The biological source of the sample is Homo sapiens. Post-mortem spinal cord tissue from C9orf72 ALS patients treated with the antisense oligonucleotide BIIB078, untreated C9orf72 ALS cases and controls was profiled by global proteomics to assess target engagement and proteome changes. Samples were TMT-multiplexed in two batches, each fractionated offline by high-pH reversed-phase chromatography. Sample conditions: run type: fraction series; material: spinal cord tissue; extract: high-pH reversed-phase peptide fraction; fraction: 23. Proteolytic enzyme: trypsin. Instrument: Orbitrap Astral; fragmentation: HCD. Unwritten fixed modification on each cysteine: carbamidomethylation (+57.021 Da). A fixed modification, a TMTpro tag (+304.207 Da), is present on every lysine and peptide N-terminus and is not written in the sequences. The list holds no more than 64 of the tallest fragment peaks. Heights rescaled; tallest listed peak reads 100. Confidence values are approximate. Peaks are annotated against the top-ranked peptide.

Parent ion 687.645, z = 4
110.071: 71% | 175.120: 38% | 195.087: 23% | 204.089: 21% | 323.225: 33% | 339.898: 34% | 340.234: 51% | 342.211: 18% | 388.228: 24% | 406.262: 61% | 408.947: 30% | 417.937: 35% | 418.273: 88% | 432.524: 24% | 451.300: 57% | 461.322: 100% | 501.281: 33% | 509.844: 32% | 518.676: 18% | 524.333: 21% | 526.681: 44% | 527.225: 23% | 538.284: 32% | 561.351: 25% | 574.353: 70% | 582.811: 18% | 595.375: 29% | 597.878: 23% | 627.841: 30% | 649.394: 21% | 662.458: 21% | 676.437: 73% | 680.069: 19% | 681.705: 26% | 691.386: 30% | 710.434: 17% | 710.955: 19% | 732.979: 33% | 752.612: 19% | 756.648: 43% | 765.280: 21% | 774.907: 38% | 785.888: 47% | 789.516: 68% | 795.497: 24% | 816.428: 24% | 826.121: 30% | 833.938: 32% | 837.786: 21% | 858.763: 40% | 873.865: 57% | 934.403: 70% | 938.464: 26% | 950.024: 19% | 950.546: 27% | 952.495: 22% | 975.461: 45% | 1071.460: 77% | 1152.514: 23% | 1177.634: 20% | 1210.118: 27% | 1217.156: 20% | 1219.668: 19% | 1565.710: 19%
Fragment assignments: {"461.32": "b3++", "418.27": "b6+++", "1071.46": "y9", "676.44": "b7++", "110.07": "immonium H", "934.40": "y8", "789.52": "b9++", "451.30": "b7+++", "526.68": "b9+++", "175.12": "y1", "732.98": "b8++", "509.84": "b4++", "1152.51": "y10-H2O", "527.23": "y9-H2O++"}
Sequence: ALKPPHVILVHGEQNEMAR
Estimated probability: 0.99
Calculated monoisotopic mass: 2746.5562 Da
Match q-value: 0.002
Protein: Cleavage and polyadenylation specificity factor subunit 3 (CPSF3, Q9UKF6)
Precursor neutral mass: 2746.551 Da
Residues whose order the peaks leave open: A1-K3, P5-H6, G12-A18